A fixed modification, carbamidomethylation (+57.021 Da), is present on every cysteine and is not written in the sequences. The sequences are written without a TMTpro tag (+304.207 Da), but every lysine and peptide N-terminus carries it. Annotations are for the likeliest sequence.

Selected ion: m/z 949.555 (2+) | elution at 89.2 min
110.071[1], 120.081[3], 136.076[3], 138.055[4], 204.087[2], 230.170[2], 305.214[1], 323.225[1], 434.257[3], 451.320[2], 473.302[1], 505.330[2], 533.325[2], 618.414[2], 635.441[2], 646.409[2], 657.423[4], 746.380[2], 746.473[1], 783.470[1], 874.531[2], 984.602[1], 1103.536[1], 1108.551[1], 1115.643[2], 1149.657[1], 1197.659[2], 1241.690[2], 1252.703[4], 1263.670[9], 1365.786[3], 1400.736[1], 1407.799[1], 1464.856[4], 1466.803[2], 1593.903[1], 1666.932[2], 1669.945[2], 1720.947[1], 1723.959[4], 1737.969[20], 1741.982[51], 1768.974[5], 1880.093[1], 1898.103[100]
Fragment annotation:
451.320 y1
635.441 y3
984.602 y6
1115.643 y7
1252.703 y8
1365.786 y9
1464.856 y10
434.257 b1
533.325 b2
646.409 b3
783.470 b4
1263.670 b8
505.330 a2
618.414 a3
1898.103 precursor
110.071 imm(H)
305.214 whole tag
Likeliest peptide: EVLHMLVDLAK, carrying a sodium ion in place of a proton (+21.982 Da) at an undetermined site, 90%
Taxon: Rattus norvegicus

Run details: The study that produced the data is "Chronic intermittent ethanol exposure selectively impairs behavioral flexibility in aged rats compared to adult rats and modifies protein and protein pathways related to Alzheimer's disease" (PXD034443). The biological source of the sample is Rattus norvegicus. The sample: material: hippocampus; time: young adult (8 weeks old at start); tmt mix: ethanol gavage and water gavage rats; fraction: 15. The enzyme used for digestion was trypsin. The peptides were measured on Q Exactive HF.